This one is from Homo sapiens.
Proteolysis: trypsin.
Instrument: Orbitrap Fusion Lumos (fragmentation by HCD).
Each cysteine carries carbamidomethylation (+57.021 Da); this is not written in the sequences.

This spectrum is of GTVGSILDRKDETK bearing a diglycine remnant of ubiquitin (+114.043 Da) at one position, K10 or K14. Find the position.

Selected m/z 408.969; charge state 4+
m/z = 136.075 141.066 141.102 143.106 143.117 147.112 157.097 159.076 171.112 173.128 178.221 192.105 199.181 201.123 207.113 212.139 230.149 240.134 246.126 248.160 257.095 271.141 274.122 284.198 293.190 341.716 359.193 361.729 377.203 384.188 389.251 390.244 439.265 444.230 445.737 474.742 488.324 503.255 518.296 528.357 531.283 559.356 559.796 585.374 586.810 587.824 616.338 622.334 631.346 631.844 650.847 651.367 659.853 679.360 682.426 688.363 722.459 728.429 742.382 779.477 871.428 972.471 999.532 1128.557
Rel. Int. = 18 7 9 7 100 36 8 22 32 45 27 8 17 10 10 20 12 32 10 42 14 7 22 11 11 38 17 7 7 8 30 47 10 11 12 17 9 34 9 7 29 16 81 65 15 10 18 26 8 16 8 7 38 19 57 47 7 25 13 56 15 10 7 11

Position of the modification: K10. Written out: GTVGSILDRK[+114.0429]DETK. Modification at K10 explains y1 at 147.112, y2 at 248.160 and y3 at 377.203; modification at K14 does not.

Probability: 99%
Annotation:
mz,ion
141.066,b2-H2O
147.112,y1
159.076,b2
230.149,a3
240.134,b3-H2O
248.160,y2
359.193,y3-H2O
377.203,y3
384.188,b5-H2O
445.737,y6++
503.255,y7++
559.796,y8++
616.338,y9++
650.847,y10-H2O++
659.853,y10++
679.360,y11-H2O++
688.363,y11++